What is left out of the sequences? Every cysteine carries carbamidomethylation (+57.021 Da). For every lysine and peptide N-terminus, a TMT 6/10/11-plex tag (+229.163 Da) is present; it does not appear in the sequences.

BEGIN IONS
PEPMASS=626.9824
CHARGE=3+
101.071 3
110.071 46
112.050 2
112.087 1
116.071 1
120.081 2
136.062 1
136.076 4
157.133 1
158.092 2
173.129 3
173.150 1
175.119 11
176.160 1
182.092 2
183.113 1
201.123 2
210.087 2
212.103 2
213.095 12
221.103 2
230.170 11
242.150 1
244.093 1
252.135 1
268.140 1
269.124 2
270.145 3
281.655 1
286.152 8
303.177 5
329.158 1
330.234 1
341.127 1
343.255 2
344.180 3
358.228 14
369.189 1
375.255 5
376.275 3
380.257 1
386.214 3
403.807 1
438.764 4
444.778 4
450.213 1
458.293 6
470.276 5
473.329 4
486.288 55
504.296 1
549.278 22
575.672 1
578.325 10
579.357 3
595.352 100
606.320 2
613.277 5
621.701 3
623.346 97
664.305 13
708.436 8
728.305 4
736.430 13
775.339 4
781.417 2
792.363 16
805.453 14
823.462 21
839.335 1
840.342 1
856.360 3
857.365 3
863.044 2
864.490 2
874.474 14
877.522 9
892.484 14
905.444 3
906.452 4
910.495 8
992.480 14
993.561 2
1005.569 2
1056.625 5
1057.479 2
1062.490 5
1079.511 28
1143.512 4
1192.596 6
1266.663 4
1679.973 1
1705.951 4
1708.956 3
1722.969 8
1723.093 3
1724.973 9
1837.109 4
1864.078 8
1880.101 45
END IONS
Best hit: QQHLSSLQDYM[+15.9949]QR
P(correct): 0.99
Monoisotopic mass: 1877.9257 Da | Error: -0.2 ppm | Backbone bonds with an ion: 12 of 12 | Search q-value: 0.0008 | Protein: Periplakin (PPL, O60437) | Position in protein: 209-221
Interpreted peaks: 101.071 -> immonium Q, 110.071 -> immonium H, 112.087 -> immonium R-NH3, 136.076 -> immonium Y, 158.092 -> y(1)-NH3, 173.129 -> LS-CO internal, 175.119 -> y(1), 183.113 -> LS-H2O internal, 201.123 -> LS internal, 230.170 -> tag ion, 242.150 -> LQ internal, 244.093 -> QD internal, 286.152 -> y(2)-NH3, 303.177 -> y(2), 330.234 -> a(1), 358.228 -> b(1), 386.214 -> y(3)-CH4SO, 450.213 -> y(3), 458.293 -> a(2), 486.288 -> b(2), 549.278 -> y(4)-CH4SO, 595.352 -> a(3), 606.320 -> b(3)-NH3, 613.277 -> y(4), 623.346 -> b(3), 664.305 -> y(5)-CH4SO, 708.436 -> a(4), 728.305 -> y(5), 736.430 -> b(4), 792.363 -> y(6)-CH4SO, 805.453 -> b(5)-H2O, 823.462 -> b(5), 839.335 -> y(6)-NH3, 856.360 -> y(6), 857.365 -> y(6)+i, 892.484 -> b(6)-H2O, 905.444 -> y(7)-CH4SO, 906.452 -> y(7)-CH4SO+i, 910.495 -> b(6), 992.480 -> y(8)-CH4SO, 1005.569 -> b(7)-H2O, 1079.511 -> y(9)-CH4SO, 1143.512 -> y(9), 1192.596 -> y(10)-CH4SO, 1266.663 -> b(9)

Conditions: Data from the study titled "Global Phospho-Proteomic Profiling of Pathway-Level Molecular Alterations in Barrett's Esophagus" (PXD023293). Taxon: Homo sapiens. Sample conditions: material: esophageal biopsy; multiplexed: Barrett's esophagus, paired adjacent normal and non-Barrett's control biopsies. Proteolytic enzyme: trypsin. Instrument | Q Exactive HF-X. Peaks come from MaxQuant's processed lists, in which most multiply charged fragments are given as 1+.